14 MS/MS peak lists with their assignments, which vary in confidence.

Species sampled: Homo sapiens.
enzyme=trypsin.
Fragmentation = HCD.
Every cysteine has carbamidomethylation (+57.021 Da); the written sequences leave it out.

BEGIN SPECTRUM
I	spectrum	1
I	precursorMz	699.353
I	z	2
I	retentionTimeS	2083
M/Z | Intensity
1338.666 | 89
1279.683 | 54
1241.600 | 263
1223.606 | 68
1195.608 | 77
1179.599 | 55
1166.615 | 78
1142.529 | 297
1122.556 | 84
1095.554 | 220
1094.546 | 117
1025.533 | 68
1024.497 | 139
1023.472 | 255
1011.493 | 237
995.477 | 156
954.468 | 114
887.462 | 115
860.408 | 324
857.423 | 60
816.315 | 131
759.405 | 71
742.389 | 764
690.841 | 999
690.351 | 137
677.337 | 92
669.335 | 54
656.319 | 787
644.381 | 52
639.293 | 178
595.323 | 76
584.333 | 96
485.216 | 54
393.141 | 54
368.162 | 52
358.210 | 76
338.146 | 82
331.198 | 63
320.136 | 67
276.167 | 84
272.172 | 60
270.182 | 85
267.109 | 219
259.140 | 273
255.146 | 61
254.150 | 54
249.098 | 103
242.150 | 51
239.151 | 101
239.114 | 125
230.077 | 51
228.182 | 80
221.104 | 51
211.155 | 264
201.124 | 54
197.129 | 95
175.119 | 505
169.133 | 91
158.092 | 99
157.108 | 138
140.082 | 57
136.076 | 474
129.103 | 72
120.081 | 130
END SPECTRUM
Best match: RVMGPDFGYVTR - 0.99
PTMs: none | Formula: C62H96N18O17S | Cleavages seen: 11 of 11 | Species: Homo sapiens
Ions assigned:
  175.12 y(1)
  276.17 y(2)
  595.32 y(5)
  742.39 y(6)
  857.42 y(7)
  954.47 y(8)
  1011.49 y(9)
  1142.53 y(10)
  1241.60 y(11)
  656.32 b(6)
  860.41 b(8)
  1023.47 b(9)
  157.11 y(1)-H2O
  158.09 y(1)-NH3
  259.14 y(2)-NH3
  358.21 y(3)-NH3
  239.15 b(2)-NH3
  639.29 b(6)-NH3
  228.18 a(2)
  995.48 a(9)
  690.35 prec-H2O^2
  690.84 prec-NH3^2
  201.12 internal VT
  368.16 internal FGY
  120.08 imm(F)
  136.08 imm(Y)

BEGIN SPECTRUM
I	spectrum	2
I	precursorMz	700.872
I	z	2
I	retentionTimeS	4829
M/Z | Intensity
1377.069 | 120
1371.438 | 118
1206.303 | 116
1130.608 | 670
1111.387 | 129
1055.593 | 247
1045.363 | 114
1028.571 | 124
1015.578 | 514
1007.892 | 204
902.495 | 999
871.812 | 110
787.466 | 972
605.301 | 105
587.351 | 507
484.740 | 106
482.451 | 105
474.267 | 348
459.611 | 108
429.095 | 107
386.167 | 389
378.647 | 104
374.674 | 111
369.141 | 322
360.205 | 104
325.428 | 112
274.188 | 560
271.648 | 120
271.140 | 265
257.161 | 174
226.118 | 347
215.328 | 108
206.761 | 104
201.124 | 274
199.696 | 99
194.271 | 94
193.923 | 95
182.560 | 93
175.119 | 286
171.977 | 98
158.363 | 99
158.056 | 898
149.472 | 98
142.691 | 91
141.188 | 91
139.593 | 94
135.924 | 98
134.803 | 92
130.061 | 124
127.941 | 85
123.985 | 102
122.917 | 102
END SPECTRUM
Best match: (+42.01)-DLDLDSIIAEVR - 0.90
PTMs: acetylation on the N-terminus | Formula: C60H101N15O23 | Cleavages seen: 8 of 11
Ions assigned:
  175.12 y(1)
  274.19 y(2)
  474.27 y(4)
  587.35 y(5)
  787.47 y(7)
  902.50 y(8)
  1015.58 y(9)
  1130.61 y(10)
  257.16 y(2)-NH3
  201.12 internal SI

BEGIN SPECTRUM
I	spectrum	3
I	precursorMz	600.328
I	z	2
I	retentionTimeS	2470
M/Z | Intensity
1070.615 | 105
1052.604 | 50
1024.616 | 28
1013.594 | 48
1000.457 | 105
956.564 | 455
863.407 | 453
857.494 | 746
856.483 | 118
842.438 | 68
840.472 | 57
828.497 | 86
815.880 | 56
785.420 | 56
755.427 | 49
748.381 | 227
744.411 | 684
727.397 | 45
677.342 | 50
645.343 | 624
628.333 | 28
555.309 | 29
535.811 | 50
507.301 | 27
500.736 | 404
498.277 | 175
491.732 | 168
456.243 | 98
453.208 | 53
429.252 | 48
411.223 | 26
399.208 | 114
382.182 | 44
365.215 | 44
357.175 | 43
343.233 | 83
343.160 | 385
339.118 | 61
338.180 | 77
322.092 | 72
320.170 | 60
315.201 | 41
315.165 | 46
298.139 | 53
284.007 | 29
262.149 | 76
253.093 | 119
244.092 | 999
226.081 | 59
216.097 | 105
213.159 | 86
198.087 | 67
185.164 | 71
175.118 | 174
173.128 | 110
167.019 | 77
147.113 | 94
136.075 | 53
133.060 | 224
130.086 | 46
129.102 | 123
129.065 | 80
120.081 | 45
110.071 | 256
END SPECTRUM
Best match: N(+0.98)QVLVFVHSR - 0.55; else NQ(+0.98)VLVFVHSR - 0.40
Same sequence; the site is what is uncertain.
Species: Homo sapiens
Ions assigned for the first candidate:
  175.12 y(1)
  262.15 y(2)
  399.21 y(3)
  498.28 y(4)
  645.34 y(5)
  744.41 y(6)
  857.49 y(7)
  429.25 y(7)^2
  956.56 y(8)
  244.09 b(2)
  343.16 b(3)
  456.24 b(4)
  555.31 b(5)
  382.18 y(3)-NH3
  840.47 y(7)-NH3
  226.08 b(2)-H2O
  216.10 a(2)
  315.17 a(3)
  185.16 internal VL-CO
  213.16 internal VL
  110.07 imm(H)
  120.08 imm(F)

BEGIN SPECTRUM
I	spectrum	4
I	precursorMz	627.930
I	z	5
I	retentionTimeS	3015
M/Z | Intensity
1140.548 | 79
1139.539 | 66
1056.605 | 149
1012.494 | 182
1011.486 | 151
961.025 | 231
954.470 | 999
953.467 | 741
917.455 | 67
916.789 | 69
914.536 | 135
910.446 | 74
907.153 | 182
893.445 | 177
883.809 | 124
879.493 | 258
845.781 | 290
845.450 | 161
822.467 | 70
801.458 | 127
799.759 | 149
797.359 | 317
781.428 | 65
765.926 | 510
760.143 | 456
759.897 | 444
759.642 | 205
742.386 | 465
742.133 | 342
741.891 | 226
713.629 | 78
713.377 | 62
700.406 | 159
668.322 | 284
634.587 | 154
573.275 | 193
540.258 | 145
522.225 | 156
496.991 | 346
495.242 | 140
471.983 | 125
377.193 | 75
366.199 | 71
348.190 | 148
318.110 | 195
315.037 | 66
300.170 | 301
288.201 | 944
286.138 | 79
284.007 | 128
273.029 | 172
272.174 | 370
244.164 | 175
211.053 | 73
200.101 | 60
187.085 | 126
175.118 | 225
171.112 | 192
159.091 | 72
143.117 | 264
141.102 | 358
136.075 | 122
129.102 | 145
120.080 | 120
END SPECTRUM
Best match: VADMALHYANKYNIMLVRLNSKWDLR picked at isotope +1 - 0.70; else VADMALHYAN(+0.98)KYNIMLVRLNSKWDLR - 0.20
Deamidation and a 13C precursor both add about 1 Da.
Species: Homo sapiens
Ions assigned for the first candidate:
  175.12 y(1)
  288.20 y(2)
  700.41 y(11)^2
  765.93 y(12)^2
  822.47 y(13)^2
  879.49 y(14)^2
  961.03 y(15)^2
  799.76 y(19)^3
  845.45 y(20)^3
  171.11 b(2)
  286.14 b(3)
  143.12 a(2)
  318.11 internal ADM
  136.08 imm(Y)
  159.09 imm(W)
  845.78 y(20)^3 iso1

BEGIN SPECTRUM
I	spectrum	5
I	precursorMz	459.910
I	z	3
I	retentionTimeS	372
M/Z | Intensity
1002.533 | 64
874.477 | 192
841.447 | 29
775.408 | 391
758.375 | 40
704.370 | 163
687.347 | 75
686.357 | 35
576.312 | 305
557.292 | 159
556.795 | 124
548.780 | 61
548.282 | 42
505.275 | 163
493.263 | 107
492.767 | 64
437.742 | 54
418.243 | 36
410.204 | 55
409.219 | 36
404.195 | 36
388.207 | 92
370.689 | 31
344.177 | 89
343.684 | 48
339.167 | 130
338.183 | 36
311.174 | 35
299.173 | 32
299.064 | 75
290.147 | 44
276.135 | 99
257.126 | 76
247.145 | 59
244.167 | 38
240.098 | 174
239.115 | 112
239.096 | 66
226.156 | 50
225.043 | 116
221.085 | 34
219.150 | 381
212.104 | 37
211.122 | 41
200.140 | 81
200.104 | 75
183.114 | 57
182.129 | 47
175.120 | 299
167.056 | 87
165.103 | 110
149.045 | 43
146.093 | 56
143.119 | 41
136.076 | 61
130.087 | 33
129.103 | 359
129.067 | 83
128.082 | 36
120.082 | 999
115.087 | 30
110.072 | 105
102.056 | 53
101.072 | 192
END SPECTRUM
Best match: VFQ(+0.98)QVAQASKDR - 0.80; else VFQQ(+0.98)VAQASKDR - 0.15
Same sequence; the site is what is uncertain.
Species: Homo sapiens
Ions assigned for the first candidate:
  175.12 y(1)
  290.15 y(2)
  418.24 y(3)
  505.28 y(4)
  576.31 y(5)
  704.37 y(6)
  775.41 y(7)
  388.21 y(7)^2
  874.48 y(8)
  437.74 y(8)^2
  1002.53 y(9)
  247.15 b(2)
  686.36 y(6)-H2O
  687.35 y(6)-NH3
  343.68 y(6)-H2O^2
  344.18 y(6)-NH3^2
  758.38 y(7)-NH3
  492.77 y(9)-H2O^2
  493.26 y(9)-NH3^2
  557.29 y(10)-H2O^2
  219.15 a(2)
  200.10 internal AQ
  299.17 internal QVA
  101.07 imm(Q)
  120.08 imm(F)

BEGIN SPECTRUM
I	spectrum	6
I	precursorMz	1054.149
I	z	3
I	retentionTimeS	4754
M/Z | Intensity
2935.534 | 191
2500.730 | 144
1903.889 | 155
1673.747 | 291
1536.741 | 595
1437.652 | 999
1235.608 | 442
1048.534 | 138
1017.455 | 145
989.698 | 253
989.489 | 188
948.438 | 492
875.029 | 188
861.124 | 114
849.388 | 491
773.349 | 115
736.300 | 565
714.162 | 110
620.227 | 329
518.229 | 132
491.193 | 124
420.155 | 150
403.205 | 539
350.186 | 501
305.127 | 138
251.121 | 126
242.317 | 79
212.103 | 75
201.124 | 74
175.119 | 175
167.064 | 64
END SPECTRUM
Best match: (+42.01)-M(+15.99)FFDAELSQMQTHVSDTSVVLSMDNNR - 0.70; else (+42.01)-MFFDAELSQM(+15.99)QTHVSDTSVVLSMDNNR - 0.20
Same sequence; the site is what is uncertain.
Species: Homo sapiens
Ions assigned for the first candidate:
  175.12 y(1)
  403.21 y(3)
  518.23 y(4)
  736.30 y(6)
  849.39 y(7)
  948.44 y(8)
  1235.61 y(11)
  1437.65 y(13)
  1536.74 y(14)
  1017.46 y(18)^2
  201.12 internal LS

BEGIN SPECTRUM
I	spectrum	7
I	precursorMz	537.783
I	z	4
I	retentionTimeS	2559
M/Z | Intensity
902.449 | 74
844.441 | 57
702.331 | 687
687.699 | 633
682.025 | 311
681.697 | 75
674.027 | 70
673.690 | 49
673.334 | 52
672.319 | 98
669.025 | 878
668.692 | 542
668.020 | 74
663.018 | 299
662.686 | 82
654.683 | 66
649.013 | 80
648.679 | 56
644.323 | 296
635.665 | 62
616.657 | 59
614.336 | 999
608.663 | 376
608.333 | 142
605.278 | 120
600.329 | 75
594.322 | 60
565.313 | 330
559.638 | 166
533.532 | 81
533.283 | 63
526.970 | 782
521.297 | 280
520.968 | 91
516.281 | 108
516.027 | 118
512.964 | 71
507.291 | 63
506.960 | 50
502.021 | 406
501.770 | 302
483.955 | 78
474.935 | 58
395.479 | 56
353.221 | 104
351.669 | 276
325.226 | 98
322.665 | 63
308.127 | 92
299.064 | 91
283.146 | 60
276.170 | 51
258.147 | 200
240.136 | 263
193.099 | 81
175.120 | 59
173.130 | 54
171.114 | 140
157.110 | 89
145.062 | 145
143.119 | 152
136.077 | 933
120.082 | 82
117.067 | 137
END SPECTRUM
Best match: SGYFDERYVLSSRVRTGR - 0.90
PTMs: none | Formula: C93H146N30O29 | Cleavages seen: 7 of 17 | Species: Homo sapiens
Ions assigned:
  175.12 y(1)
  483.96 y(12)^3
  526.97 y(13)^3
  565.31 y(14)^3
  614.34 y(15)^3
  668.69 y(16)^3
  501.77 y(16)^4
  687.70 y(17)^3
  516.03 y(17)^4
  145.06 b(2)
  308.13 b(3)
  157.11 y(1)-H2O
  117.07 a(2)
  533.28 prec-H2O^4
  533.53 prec-NH3^4
  120.08 imm(F)
  136.08 imm(Y)
  502.02 y(16)^4 iso1
  516.28 y(17)^4 iso1
  669.03 y(16)^3 iso1

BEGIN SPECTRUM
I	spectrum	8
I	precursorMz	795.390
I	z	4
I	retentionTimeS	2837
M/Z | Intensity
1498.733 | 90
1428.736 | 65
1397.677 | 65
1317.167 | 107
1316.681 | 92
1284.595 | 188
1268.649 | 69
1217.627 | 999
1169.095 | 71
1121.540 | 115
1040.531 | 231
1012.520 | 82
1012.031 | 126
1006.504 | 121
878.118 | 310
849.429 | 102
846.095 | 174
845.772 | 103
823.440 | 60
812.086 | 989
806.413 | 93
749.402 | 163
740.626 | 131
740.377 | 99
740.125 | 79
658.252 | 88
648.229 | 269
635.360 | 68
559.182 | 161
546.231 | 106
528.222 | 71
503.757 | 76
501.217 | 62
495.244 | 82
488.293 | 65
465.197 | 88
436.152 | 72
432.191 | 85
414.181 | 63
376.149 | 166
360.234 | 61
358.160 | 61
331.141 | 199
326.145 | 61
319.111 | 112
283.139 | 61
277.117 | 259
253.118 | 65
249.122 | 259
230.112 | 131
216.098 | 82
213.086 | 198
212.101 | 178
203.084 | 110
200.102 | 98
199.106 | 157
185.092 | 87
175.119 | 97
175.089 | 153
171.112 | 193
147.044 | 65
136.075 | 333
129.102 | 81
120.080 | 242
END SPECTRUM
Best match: MAQTNPTPGSLGPWKITIYDQENFQGKR picked at isotope +1 - 0.75; else MAQTN(+0.98)PTPGSLGPWKITIYDQENFQGKR - 0.15
Deamidation and a 13C precursor both add about 1 Da.
Species: Homo sapiens
Ions assigned for the first candidate:
  175.12 y(1)
  360.23 y(3)
  488.29 y(4)
  635.36 y(5)
  749.40 y(6)
  1006.50 y(8)
  503.76 y(8)^2
  1121.54 y(9)
  1284.60 y(10)
  1397.68 y(11)
  1498.73 y(12)
  806.41 y(13)^2
  1012.03 y(16)^2
  1040.53 y(17)^2
  1169.10 y(20)^2
  1217.63 y(21)^2
  812.09 y(21)^3
  845.77 y(22)^3
  1316.68 y(23)^2
  878.12 y(23)^3
  203.08 b(2)
  331.14 b(3)
  432.19 b(4)
  546.23 b(5)
  495.24 y(8)-NH3^2
  414.18 b(4)-H2O
  528.22 b(5)-H2O
  175.09 a(2)
  171.11 internal LG
  199.11 internal PT
  200.10 internal AQ
  212.10 internal NP
  216.10 internal TN
  230.11 internal QT
  120.08 imm(F)
  136.08 imm(Y)

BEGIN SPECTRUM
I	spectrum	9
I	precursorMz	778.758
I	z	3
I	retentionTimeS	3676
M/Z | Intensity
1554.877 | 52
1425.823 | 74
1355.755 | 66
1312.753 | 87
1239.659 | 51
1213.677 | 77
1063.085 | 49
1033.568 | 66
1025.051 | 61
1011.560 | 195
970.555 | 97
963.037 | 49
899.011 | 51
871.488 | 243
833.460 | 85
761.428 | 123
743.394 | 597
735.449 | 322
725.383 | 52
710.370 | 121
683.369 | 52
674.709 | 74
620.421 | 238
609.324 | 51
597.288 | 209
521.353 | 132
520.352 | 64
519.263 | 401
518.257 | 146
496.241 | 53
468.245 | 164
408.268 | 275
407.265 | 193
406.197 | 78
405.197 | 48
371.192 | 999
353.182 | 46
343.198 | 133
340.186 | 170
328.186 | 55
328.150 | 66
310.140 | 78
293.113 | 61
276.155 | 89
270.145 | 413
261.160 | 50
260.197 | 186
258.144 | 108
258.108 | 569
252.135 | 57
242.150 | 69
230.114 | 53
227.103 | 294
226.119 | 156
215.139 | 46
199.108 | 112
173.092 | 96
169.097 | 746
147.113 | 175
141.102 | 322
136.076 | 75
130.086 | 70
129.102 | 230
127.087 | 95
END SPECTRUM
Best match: (+43.01)-PATPEIQEIVDKVKPQLEEK - 0.50; else PATPEIQEIVDK(+43.01)VKPQLEEK - 0.45
Same sequence; the site is what is uncertain.
Species: Homo sapiens
Ions assigned for the first candidate:
  147.11 y(1)
  276.16 y(2)
  405.20 y(3)
  743.39 y(6)
  871.49 y(7)
  970.56 y(8)
  1213.68 y(10)
  1312.75 y(11)
  1425.82 y(12)
  1554.88 y(13)
  963.04 y(16)^2
  1011.56 y(17)^2
  674.71 y(17)^3
  129.10 y(1)-H2O
  130.09 y(1)-NH3
  258.14 y(2)-H2O
  725.38 y(6)-H2O
  833.46 y(14)-NH3^2
  252.14 internal ATP-H2O
  270.15 internal ATP
  310.14 internal TPE-H2O
  328.15 internal TPE
  328.19 internal IVD
  340.19 internal PEI
  343.20 internal VDK
  353.18 internal EIQ-H2O
  371.19 internal EIQ
  468.25 internal PEIQ
  597.29 internal PEIQE
  710.37 internal PEIQEI

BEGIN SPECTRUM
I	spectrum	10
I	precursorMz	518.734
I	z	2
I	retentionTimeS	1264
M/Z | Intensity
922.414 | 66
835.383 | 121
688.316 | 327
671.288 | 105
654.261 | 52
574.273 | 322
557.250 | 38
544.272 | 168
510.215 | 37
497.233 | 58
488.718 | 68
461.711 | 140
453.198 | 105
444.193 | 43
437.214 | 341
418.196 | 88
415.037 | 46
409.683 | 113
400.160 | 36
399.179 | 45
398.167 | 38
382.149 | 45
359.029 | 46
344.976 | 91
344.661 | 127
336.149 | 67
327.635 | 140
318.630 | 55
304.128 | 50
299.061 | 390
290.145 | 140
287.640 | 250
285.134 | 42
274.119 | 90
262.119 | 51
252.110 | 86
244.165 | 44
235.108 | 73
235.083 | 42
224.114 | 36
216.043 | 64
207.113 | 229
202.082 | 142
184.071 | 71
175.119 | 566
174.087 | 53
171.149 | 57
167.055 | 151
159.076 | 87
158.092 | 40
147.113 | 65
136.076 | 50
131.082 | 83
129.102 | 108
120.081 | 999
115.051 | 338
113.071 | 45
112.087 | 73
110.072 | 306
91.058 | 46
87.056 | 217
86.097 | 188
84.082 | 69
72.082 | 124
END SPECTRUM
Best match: (+43.01)-ASFNHFDR - 0.99
PTMs: carbamylation on the N-terminus | Formula: C45H61N15O14 | Cleavages seen: 7 of 7
Ions assigned:
  175.12 y(1)
  290.15 y(2)
  437.21 y(3)
  574.27 y(4)
  287.64 y(4)^2
  688.32 y(5)
  344.66 y(5)^2
  835.38 y(6)
  418.20 y(6)^2
  922.41 y(7)
  461.71 y(7)^2
  115.05 b(1)
  202.08 b(2)
  158.09 y(1)-NH3
  557.25 y(4)-NH3
  671.29 y(5)-NH3
  336.15 y(5)-NH3^2
  409.68 y(6)-NH3^2
  453.20 y(7)-NH3^2
  184.07 b(2)-H2O
  87.06 a(1)
  174.09 a(2)
  510.22 prec-NH3^2
  207.11 internal SF-CO
  224.11 internal NH-CO
  235.11 internal SF
  252.11 internal NH
  262.12 internal FN
  285.13 internal HF
  399.18 internal FNH
  400.16 internal HFD
  110.07 imm(H)
  112.09 imm(R-NH3)
  120.08 imm(F)

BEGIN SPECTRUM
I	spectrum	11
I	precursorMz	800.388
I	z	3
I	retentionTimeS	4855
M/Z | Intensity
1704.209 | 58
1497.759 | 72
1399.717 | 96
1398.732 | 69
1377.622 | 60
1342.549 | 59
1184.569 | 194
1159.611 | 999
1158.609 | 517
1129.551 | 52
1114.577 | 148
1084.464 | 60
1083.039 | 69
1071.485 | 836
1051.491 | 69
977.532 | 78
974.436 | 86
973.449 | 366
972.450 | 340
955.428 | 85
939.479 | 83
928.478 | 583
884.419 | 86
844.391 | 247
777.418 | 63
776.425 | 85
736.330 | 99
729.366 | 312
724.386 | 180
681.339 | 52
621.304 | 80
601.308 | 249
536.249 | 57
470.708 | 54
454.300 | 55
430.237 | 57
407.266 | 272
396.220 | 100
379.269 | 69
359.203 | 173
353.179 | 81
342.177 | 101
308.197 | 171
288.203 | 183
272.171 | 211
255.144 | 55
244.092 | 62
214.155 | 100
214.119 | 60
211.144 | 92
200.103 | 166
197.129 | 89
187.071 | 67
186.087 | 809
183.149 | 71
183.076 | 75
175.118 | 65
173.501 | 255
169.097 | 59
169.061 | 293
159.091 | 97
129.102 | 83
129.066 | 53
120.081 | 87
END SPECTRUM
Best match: GQIPPLVTTDCMIQDQGNASPR picked at isotope +1 - 0.90
PTMs: only the fixed ones | Formula: C99H164N30O35S2 | Cleavages seen: 10 of 21 | Species: Homo sapiens
Ions assigned:
  175.12 y(1)
  272.17 y(2)
  359.20 y(3)
  430.24 y(4)
  601.31 y(6)
  729.37 y(7)
  844.39 y(8)
  972.45 y(9)
  186.09 b(2)
  396.22 b(4)
  255.14 y(2)-NH3
  342.18 y(3)-NH3
  955.43 y(9)-NH3
  169.06 b(2)-NH3
  308.20 internal IPP
  407.27 internal PPLV
  973.45 y(9) iso1

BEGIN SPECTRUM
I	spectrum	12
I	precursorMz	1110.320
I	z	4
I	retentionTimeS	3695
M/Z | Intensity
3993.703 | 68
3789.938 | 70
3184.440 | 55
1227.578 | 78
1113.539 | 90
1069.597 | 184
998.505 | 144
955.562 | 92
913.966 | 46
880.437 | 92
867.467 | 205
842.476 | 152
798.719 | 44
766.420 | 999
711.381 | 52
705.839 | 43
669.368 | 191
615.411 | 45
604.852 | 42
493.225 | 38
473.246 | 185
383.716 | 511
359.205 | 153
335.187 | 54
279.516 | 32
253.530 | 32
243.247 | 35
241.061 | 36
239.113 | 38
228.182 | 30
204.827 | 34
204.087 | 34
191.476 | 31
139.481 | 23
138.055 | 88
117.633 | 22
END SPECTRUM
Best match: THLYTLILNPDNSFEILVDQSVVNSGNLLNDMTPPVNPSR picked at isotope +1 - 0.80; else THLYTLILNPDN(+0.98)SFEILVDQSVVNSGNLLNDMTPPVNPSR - 0.05; else anything else - 0.15
Species: Homo sapiens
Ions assigned for the first candidate:
  359.21 y(3)
  473.25 y(4)
  669.37 y(6)
  335.19 y(6)^2
  766.42 y(7)
  383.72 y(7)^2
  867.47 y(8)
  998.51 y(9)
  1113.54 y(10)
  1227.58 y(11)
  239.11 b(2)
  842.48 b(7)
  955.56 b(8)
  1069.60 b(9)
  711.38 b(6)-H2O

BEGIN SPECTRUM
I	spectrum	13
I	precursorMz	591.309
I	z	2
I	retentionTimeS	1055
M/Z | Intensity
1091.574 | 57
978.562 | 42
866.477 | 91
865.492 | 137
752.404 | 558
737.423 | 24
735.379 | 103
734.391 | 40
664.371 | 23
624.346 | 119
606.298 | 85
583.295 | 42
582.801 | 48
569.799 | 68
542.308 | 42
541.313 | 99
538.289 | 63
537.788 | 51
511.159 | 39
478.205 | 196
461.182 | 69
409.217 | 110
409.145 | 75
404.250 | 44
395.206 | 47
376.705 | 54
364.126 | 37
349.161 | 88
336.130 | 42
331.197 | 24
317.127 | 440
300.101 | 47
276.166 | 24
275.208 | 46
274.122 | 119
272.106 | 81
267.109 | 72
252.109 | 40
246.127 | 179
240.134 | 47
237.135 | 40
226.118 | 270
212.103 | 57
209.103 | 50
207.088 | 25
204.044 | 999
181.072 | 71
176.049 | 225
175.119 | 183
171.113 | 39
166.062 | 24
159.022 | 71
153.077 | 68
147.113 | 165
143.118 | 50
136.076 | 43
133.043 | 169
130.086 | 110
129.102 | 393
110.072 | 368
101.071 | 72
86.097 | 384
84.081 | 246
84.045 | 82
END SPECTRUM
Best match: (+43.01)-CIIPNHEKK - 0.99
PTMs: carbamylation on the N-terminus | Formula: C50H84N16O15S | Cleavages seen: 7 of 8 | Species: Homo sapiens
Ions assigned:
  147.11 y(1)
  275.21 y(2)
  404.25 y(3)
  541.31 y(4)
  752.40 y(6)
  376.71 y(6)^2
  865.49 y(7)
  978.56 y(8)
  204.04 b(1)
  317.13 b(2)
  129.10 y(1)-H2O
  130.09 y(1)-NH3
  734.39 y(6)-H2O
  735.38 y(6)-NH3
  176.05 a(1)
  582.80 prec-NH3^2
  212.10 internal PN
  252.11 internal NH
  267.11 internal HE
  349.16 internal PNH
  395.21 internal HEK
  478.21 internal PNHE
  606.30 internal PNHEK
  84.05 imm(E-H2O)
  84.08 imm(K-NH3)
  86.10 imm(L/I)
  110.07 imm(H)
  133.04 imm(C(cam))

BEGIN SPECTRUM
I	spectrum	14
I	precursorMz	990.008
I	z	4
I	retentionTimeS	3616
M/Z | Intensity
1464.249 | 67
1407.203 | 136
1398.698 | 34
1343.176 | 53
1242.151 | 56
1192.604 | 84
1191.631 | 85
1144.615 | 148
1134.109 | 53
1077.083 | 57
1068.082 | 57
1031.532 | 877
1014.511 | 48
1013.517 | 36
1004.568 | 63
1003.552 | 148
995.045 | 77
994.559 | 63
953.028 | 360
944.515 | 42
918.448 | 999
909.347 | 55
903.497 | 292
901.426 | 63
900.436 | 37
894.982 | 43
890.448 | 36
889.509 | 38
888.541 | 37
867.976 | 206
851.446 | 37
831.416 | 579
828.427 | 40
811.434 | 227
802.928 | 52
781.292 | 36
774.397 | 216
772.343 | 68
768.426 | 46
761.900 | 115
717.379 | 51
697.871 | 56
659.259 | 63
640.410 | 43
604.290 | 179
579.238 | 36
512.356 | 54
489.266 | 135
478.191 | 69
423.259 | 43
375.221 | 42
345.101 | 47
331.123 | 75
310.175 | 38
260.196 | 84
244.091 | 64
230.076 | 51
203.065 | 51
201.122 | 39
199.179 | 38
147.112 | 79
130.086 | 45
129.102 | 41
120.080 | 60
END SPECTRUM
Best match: KKAAIQTFQNTYQVLAVTFNDTSDQIISGGIDNDIK - 0.99
PTMs: none | Formula: C174H278N46O59 | Cleavages seen: 26 of 35 | Species: Homo sapiens
Ions assigned:
  147.11 y(1)
  260.20 y(2)
  375.22 y(3)
  489.27 y(4)
  604.29 y(5)
  717.38 y(6)
  774.40 y(7)
  831.42 y(8)
  918.45 y(9)
  1031.53 y(10)
  1144.62 y(11)
  129.10 b(2)^2
  512.36 b(5)
  640.41 b(6)
  697.87 b(12)^2
  761.90 b(13)^2
  811.43 b(14)^2
  867.98 b(15)^2
  903.50 b(16)^2
  953.03 b(17)^2
  1003.55 b(18)^2
  1077.08 b(19)^2
  1134.11 b(20)^2
  1191.63 b(21)^2
  1242.15 b(22)^2
  828.43 b(22)^3
  1343.18 b(24)^2
  1407.20 b(25)^2
  130.09 y(1)-NH3
  900.44 y(9)-H2O
  901.43 y(9)-NH3
  1013.52 y(10)-H2O
  1014.51 y(10)-NH3
  802.93 b(14)-NH3^2
  894.98 b(16)-NH3^2
  944.52 b(17)-NH3^2
  995.05 b(18)-NH3^2
  1068.08 b(19)-H2O^2
  1398.70 b(25)-NH3^2
  201.12 internal VT
  203.07 internal SD
  230.08 internal ND
  244.09 internal DQ
  331.12 internal NDT
  345.10 internal DND
  478.19 internal TFND
  120.08 imm(F)